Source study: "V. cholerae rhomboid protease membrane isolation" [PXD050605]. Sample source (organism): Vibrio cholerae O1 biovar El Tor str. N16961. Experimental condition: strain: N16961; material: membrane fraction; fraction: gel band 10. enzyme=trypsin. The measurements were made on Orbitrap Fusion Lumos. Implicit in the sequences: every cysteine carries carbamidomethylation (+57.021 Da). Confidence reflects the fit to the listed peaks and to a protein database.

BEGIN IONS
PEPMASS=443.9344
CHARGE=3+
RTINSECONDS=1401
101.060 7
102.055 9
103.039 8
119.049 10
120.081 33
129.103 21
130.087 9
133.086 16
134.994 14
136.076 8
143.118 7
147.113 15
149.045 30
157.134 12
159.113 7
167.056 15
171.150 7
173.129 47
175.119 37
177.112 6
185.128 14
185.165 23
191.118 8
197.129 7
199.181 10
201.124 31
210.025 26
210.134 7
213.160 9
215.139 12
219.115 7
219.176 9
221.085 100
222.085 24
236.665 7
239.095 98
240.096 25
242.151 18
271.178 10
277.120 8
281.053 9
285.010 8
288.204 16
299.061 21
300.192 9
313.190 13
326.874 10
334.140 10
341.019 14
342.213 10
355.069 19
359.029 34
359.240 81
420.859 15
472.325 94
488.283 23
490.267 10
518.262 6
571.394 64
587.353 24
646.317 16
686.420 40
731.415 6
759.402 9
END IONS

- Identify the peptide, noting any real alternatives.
  LQAFEGIVIAIR
Estimated confidence: near certain
Also possible: -

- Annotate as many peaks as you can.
  102.055 imm. E; 120.081 imm. F; 175.119 y1; 236.665 y4^2; 242.151 b2; 271.178 y2-NH3; 288.204 y2; 313.190 b3; 334.140 internal FEG; 342.213 y3-NH3; 359.240 y3; 472.325 y4; 571.394 y5; 646.317 b6; 731.415 a7; 759.402 b7

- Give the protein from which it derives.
  Large ribosomal subunit protein bL19 (rplS, Q9KUF7), residues 40 to 51.

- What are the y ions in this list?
  y1, y2, y3, y4 and y5.

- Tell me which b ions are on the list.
  b2, b3, b6 and b7.

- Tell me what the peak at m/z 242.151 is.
  Peak m/z 242.151 -> b2: the first 2 residues (LQ), charge 1+.